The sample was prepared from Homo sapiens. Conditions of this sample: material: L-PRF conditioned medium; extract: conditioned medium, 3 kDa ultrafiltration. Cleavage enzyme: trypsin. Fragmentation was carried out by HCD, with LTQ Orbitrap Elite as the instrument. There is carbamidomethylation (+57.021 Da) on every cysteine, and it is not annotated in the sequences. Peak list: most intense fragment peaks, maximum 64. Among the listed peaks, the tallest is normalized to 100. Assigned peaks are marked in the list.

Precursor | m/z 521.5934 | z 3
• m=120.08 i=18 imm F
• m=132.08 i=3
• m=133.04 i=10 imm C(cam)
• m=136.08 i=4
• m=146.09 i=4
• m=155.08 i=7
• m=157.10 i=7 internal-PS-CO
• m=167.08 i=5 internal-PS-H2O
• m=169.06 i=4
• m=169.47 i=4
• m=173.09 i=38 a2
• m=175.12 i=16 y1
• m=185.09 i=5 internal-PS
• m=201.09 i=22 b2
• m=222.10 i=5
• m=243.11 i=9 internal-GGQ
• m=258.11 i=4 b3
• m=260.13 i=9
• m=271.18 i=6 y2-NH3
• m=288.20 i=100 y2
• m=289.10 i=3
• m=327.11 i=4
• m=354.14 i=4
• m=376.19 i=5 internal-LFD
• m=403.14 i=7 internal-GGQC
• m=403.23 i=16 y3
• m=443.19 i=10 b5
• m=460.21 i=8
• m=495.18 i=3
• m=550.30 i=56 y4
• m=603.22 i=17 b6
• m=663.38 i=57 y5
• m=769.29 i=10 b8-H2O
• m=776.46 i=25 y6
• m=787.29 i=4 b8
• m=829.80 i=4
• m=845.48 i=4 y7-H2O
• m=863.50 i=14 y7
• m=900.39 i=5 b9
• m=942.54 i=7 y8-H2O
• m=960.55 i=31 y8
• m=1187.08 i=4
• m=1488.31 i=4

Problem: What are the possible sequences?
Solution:
* AEGGQCPSLLFDLR 99%

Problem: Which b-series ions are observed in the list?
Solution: b2, b3, b5, b6, b8 and b9.

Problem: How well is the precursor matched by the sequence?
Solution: Against the calculated m/z of 521.5926, the error is +1.6 ppm.